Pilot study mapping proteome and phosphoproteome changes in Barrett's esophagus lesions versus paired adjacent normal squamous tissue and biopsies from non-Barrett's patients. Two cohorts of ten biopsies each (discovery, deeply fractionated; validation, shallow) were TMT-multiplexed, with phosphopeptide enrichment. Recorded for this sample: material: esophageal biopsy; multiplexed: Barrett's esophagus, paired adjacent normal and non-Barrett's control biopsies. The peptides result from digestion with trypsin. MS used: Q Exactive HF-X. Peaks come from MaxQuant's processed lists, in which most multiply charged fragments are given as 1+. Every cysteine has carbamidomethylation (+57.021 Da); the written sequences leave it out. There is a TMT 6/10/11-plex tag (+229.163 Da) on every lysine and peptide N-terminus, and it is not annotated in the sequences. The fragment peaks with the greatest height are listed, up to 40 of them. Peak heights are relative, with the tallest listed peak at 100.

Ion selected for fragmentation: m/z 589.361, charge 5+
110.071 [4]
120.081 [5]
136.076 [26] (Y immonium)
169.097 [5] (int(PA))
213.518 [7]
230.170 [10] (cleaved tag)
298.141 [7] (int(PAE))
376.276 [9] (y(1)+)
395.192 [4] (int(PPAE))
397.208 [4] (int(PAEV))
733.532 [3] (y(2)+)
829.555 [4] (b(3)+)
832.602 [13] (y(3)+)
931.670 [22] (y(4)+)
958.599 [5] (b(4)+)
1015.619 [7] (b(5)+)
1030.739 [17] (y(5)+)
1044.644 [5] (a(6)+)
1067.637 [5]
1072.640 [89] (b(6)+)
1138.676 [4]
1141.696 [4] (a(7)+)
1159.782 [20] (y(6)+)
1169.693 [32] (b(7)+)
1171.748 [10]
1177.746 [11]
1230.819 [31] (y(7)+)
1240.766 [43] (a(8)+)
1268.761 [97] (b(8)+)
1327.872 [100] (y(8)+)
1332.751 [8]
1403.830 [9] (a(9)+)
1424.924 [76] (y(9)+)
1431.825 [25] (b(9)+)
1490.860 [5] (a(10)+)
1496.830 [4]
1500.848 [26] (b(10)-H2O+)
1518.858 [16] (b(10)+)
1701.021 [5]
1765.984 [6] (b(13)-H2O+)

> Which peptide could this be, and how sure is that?
KLEEGGPVYSPPAEVVVKK
Match confidence: 0.99

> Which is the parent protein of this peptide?
Mitochondrial proton/calcium exchanger protein (LETM1, O95202), residues 133 to 151.

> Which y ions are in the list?
y1, y2, y3, y4, y5, y6, y7, y8 and y9.

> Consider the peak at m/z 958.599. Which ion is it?
m/z: 958.599 | Ion: b(4)+ | Description: the first 4 residues (KLEE), charge 1+

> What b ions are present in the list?
b3, b4, b5, b6, b7, b8, b9 and b10.